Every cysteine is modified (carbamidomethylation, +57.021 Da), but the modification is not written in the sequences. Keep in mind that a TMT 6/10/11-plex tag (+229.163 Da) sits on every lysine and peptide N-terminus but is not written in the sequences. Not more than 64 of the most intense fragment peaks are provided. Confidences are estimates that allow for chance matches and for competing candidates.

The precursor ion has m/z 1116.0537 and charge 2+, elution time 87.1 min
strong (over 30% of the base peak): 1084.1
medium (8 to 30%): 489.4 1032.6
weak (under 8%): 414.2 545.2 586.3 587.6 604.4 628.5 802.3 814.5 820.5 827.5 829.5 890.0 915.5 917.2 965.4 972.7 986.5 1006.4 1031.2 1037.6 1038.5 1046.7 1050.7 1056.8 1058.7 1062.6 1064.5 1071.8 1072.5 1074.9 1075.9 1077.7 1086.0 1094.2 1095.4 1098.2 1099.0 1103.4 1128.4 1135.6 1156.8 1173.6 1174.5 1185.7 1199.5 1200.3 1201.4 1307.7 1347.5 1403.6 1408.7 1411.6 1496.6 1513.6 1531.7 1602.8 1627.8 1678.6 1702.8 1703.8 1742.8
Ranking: {"DISMM[Oxidation]TGFAPDTDDLK": 0.55, "DISM[Oxidation]MTGFAPDTDDLK": 0.45}
Localization is not certain.
Source protein: Complement C3 (C3, P01024)
Taxon: Homo sapiens
Precursor neutral mass: 2230.093 Da
Peaks accounted for under the best match: {"489.4": "y2", "545.2": "b3", "586.3": "y3-H2O", "604.4": "y3", "820.5": "y5", "1032.6": "y7", "1128.4": "b8", "1199.5": "b9", "1307.7": "y10", "1408.7": "y11", "1411.6": "b11", "1627.8": "b13", "1742.8": "b14"}

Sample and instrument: The sample was obtained from Homo sapiens. Conditions of this sample: material: bronchoalveolar lavage fluid supernatant; mixed groups: active TB pretreatment and end of treatment in one TMT set; extract: albumin and IgG depleted, C18 StageTip fractionated peptides; fraction: fraction 4. Proteolysis: trypsin. Run on Orbitrap Fusion Lumos, fragmented with CID. Fragments were measured at unit resolution, so match them within 0.5 m/z.